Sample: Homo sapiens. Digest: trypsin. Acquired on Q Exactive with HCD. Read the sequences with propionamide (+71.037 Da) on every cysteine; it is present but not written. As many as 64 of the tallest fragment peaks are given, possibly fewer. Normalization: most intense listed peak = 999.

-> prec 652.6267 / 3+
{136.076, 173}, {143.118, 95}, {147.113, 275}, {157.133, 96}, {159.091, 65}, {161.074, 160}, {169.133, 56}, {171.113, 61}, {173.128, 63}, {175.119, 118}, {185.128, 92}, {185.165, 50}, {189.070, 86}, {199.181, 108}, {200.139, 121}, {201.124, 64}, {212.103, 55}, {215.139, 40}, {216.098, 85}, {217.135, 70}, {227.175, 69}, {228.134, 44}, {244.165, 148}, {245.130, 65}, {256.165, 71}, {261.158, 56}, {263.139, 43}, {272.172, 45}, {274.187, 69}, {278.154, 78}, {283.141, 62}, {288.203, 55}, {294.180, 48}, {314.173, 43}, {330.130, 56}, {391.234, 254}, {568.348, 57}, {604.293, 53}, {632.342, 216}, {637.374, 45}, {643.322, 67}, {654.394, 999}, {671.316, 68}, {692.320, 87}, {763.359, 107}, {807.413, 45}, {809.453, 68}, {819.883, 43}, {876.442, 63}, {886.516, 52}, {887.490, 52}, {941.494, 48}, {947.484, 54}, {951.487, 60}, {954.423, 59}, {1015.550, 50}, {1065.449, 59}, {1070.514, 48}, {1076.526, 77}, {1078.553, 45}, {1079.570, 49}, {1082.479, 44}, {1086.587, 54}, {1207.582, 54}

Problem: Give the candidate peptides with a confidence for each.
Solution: GMESCGIHETTFNSIMK [high]

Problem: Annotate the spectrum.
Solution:
147.113 → y1
278.154 → y2
391.234 → y3
1070.514 → y9
1207.582 → y10
604.293 → y10++
819.883 → y14++
189.070 → b2
161.074 → a2

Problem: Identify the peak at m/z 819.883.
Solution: m/z 819.883 is due to y14++, that is, the last 14 residues (SCGIHETTFNSIMK), charge 2+.